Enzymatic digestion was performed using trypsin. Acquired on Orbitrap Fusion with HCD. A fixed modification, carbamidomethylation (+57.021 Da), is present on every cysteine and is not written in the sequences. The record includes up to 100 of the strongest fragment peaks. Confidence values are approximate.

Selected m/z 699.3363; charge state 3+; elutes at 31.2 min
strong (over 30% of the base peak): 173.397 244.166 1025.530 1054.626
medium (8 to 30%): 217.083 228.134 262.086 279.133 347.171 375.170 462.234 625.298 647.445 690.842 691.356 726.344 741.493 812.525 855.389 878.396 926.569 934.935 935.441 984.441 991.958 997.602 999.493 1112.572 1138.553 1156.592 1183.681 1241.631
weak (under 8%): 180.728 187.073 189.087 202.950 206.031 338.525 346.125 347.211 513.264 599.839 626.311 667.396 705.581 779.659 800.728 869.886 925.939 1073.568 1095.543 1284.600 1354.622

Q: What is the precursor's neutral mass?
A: It comes to 2094.987 Da, via (m/z − 1.00728) × 3.

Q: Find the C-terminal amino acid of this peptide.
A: The residue is arginine (R).

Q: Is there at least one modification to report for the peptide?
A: No.

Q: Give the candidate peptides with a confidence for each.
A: LNLYTHAEGLEETYDATR - very high, 99%

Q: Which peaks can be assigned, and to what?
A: 228.13 b2 | 347.21 y3 | 462.23 y4 | 625.30 y5 | 726.34 y6 | 855.39 y7 | 869.89 y15-NH3^2 | 878.40 y15^2 | 925.94 y16-H2O^2 | 934.94 y16^2 | 935.44 y16^2 iso1 | 984.44 y8 | 991.96 y17^2 | 999.49 b9 | 1095.54 b10-NH3 | 1112.57 b10 | 1241.63 b11 | 1354.62 y12

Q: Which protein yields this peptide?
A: Sulfur carrier protein FdhD (fdhD, A0A0D8FX74), residues 258 to 275.

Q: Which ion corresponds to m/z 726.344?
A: m/z 726.344 = y6; the last 6 residues (TYDATR), charge 1+.

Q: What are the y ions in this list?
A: y3, y4, y5, y6, y7, y8, y12, y15, y16 and y17.